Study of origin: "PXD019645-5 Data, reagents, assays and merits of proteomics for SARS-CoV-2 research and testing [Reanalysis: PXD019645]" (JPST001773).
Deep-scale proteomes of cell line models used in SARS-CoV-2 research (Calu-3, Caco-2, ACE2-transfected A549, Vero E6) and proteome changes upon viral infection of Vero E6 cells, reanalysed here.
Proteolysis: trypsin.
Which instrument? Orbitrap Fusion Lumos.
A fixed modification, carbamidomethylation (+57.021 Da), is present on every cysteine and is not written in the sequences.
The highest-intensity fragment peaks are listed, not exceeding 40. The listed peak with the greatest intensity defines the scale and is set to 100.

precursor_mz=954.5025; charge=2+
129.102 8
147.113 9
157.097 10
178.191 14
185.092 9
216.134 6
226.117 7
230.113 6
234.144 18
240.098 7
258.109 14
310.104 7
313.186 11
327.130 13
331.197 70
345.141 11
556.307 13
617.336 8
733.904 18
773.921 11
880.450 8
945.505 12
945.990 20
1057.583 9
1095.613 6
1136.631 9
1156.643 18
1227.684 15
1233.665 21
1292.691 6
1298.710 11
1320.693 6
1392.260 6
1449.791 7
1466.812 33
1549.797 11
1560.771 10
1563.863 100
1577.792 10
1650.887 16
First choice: QESPPAAAVRPFTPQPSK (near certain, 99%)
Chemical formula: C85H134N24O26 | Monoisotopic mass: 1906.9901 Da | Backbone bonds with an ion: 11 of 17 | Measured neutral mass: 1906.990 Da | Order not fixed by the main ion series: Q1-E2, P5-A6, R10-T13, P14-Q15
Explained peaks: 147.113 = y1, 234.144 = y2, 331.197 = y3, 556.307 = y5, 1057.583 = y9, 1156.643 = y10, 1227.684 = y11, 1298.710 = y12, 1466.812 = y14, 733.904 = y14++, 1563.863 = y15, 1650.887 = y16, 258.109 = b2, 345.141 = b3, 1577.792 = b15, 129.102 = y1-H2O, 216.134 = y2-H2O, 313.186 = y3-H2O, 1449.791 = y14-NH3, 773.921 = y15-NH3++, 240.098 = b2-H2O, 327.130 = b3-H2O, 1560.771 = b15-NH3, 230.113 = a2, 945.505 = p-H2O++, 945.990 = p-NH3++, 157.097 = internal SP-CO, 185.092 = internal SP, 226.117 = internal PQ